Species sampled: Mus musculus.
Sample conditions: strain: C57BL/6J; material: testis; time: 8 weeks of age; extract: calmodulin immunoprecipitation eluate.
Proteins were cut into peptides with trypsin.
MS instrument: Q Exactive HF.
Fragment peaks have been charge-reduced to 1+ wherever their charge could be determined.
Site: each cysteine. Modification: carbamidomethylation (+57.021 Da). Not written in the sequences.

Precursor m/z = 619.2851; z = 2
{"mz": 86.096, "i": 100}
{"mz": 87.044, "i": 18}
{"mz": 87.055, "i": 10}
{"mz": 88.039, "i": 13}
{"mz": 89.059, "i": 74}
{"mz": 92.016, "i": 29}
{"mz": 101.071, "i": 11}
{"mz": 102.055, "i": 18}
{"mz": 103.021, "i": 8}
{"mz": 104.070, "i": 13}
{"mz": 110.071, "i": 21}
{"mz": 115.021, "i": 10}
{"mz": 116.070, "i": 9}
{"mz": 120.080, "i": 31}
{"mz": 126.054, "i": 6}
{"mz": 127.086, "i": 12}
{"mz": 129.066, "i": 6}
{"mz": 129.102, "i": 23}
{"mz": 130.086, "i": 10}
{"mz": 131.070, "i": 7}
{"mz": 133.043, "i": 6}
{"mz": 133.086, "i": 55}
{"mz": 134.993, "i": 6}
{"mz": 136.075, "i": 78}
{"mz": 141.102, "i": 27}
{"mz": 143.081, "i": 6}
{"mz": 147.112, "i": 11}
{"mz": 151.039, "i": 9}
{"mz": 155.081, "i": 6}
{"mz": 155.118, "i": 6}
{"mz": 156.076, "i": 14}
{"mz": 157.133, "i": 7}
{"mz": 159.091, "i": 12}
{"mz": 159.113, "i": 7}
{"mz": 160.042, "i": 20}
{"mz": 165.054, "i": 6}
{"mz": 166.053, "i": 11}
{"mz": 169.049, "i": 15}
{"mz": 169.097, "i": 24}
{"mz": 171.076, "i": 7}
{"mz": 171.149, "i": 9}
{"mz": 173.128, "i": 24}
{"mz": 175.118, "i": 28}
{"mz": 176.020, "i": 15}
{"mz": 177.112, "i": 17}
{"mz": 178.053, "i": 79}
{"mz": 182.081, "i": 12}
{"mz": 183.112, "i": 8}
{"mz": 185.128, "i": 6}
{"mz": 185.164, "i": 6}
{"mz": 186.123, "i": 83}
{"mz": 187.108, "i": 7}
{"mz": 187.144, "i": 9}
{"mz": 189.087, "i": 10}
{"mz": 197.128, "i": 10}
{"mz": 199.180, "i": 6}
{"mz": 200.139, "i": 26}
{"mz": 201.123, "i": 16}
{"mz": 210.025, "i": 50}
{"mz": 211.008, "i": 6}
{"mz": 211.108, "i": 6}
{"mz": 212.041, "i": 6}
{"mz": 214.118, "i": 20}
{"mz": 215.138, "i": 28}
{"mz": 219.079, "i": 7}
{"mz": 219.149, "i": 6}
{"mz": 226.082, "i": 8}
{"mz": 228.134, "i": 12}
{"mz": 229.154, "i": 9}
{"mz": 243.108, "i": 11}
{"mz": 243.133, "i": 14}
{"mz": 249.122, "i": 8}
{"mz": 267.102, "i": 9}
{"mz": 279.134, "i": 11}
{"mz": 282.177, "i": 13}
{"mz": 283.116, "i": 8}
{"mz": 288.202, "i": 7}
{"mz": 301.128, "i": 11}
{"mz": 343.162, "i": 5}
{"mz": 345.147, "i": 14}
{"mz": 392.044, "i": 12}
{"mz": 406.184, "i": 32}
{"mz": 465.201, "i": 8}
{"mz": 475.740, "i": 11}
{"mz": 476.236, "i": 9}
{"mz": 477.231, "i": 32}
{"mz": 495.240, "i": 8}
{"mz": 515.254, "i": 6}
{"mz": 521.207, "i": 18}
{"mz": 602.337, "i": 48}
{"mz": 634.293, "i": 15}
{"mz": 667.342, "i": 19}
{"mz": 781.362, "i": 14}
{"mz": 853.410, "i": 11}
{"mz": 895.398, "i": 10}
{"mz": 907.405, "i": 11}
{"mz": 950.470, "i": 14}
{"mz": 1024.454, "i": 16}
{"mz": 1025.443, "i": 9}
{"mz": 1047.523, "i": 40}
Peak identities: 175.12 [y1 +R], 406.18 [y3 +AC], 521.21 [y4 +D], 634.29 [y5 +L], 781.36 [y6 +F], 895.40 [y7 +N], 1024.45 [y8 +E], 214.12 [b2 +NV], 343.16 [b3 +E], 87.06 [a1], 186.12 [a2], 86.10 [imm(L/I)], 88.04 [imm(D)], 102.06 [imm(E)], 120.08 [imm(F)], 133.04 [imm(C(cam))]
What it could be:
#1 NVENFLDACR (0.99)
Precursor error: -0.1 ppm | Bonds covered: 7 of 9 | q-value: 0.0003 | Taxon: Mus musculus | Neutral mass: 1236.556 Da | Residues whose order the peaks leave open: N1-V2, A8-C9